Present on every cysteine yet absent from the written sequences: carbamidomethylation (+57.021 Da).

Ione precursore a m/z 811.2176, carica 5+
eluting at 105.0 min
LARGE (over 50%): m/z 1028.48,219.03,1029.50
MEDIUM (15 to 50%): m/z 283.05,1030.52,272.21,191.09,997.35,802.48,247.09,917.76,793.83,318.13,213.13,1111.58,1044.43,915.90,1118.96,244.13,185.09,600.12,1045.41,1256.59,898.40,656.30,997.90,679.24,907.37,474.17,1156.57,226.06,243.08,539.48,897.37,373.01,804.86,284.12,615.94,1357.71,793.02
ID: AFVPGQPFELQFLVLENEYQVFVNSKPICQFAHR, highly likely
Chemical formula: C190H279N47O50S | Theoretical neutral mass: 4051.0455 Da | Precursor mass error: +1.5 ppm | Explained intensity: 43% | Backbone bonds with an ion: 9 of 33 | Cleavage: one end was not made by the enzyme
Peak labels: 1028.48: y8; 219.03: b2; 1029.50: y8 isotope; 191.09: a2; 802.48: y13++; 318.13: b3; 1111.58: b19++; 915.90: y15++; 1118.96: y18++; 600.12: b6; 679.24: b7-H2O or y11++; 1156.57: y9; 1357.71: y11

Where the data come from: Cleaved with trypsin. The experiment used HCD for fragmentation. Fragment tolerance: 0.5 m/z.